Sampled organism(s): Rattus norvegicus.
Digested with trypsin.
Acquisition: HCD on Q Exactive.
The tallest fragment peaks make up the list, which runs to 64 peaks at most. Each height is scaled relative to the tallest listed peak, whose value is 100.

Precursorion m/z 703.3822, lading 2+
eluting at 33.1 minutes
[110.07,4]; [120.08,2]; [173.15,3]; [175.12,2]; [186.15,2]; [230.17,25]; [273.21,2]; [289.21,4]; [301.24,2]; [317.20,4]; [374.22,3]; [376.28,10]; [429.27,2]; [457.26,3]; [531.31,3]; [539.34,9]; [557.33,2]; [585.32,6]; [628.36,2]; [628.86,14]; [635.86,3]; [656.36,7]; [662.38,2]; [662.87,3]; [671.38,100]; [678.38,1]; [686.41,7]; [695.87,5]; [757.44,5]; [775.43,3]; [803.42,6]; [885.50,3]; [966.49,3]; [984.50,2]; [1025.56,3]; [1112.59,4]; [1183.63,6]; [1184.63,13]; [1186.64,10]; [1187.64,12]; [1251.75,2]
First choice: (+229.16)-SGM(+15.99)QAFYK(+229.16)
Estimated probability: 99%
Modified residues: a TMT 6/10/11-plex tag on the N-terminus, oxidation on M3 and a TMT 6/10/11-plex tag on K8
Formula: C58[13C]8H102N12[15N]2O17S
Precursor mass error: +1.5 ppm
Explained intensity: 66%
Cleavages seen: 7 of 7
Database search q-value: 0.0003
Source protein: Hephaestin (Heph, Q920H8)
Location: 355-362
Taxon: Rattus norvegicus
Residues whose order the peaks leave open: none
Fragment assignments: 671.38 -> precursor-CH4SO^2+, 230.17 -> whole tag, 376.28 -> y1, 539.34 -> y2, 656.36 -> b5-CH4SO, 686.41 -> y3, 803.42 -> b6-CH4SO, 585.32 -> b4-CH4SO, 757.44 -> y4, 317.20 -> b1, 289.21 -> a1, 457.26 -> b3-CH4SO, 374.22 -> b2, 885.50 -> y5, 966.49 -> b7-CH4SO, 1025.56 -> y7-CH4SO, 120.08 -> Imm-F